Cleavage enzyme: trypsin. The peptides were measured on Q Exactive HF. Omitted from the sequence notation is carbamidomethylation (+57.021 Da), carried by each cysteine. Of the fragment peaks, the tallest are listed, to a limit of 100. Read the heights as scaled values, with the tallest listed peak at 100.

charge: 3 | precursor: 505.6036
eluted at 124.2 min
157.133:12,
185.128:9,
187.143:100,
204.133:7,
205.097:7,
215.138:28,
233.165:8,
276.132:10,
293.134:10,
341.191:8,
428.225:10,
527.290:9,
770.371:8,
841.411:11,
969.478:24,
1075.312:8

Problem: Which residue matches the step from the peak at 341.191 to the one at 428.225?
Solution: They sit 87.034 apart, and that matches serine (S) (residue mass 87.032).

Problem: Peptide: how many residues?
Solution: Number of residues: 15.

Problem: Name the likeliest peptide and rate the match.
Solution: TIALFGAADQVSHGK, probability 99%

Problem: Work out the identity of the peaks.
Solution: 157.133: int(IA-CO), 185.128: int(IA), 187.143: a(2), 204.133: y(2), 205.097: int(FG), 215.138: b(2), 276.132: int(FGA), 341.191: y(3), 428.225: y(4), 527.290: y(5), 770.371: y(7), 841.411: y(8), 969.478: y(10)

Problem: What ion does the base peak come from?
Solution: The peak at m/z 187.143 belongs to a(2), i.e. the first 2 residues (TI), charge 1+, minus CO.